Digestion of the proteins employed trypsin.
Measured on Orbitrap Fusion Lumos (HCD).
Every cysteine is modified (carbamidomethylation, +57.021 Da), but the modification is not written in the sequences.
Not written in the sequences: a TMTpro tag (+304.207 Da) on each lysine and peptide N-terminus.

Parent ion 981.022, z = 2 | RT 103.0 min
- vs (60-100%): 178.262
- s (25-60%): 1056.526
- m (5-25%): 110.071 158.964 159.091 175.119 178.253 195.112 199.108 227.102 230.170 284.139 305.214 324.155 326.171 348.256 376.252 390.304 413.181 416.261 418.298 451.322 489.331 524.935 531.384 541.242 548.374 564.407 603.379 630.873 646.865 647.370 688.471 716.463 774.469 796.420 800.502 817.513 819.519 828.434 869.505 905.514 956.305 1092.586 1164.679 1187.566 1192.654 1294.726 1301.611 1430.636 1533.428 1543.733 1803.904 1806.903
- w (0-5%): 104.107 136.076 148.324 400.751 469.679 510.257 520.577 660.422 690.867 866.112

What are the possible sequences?
LLENMPMPWEQIR
Match confidence: 0.99

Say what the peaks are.
175.119 y1 | 416.261 y3 | 828.434 y6 | 1056.526 y8 | 1187.566 y9 | 1301.611 y10 | 1430.636 y11 | 1543.733 y12 | 418.298 b1 | 531.384 b2 | 660.422 b3 | 774.469 b4 | 905.514 b5 | 390.304 a1 | 413.181 internal-PWE | 541.242 internal-PWEQ | 159.091 imm W | 305.214 tag ion

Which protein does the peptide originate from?
Pre-mRNA-processing-splicing factor 8 (Prpf8, Q99PV0), residues 102 to 114.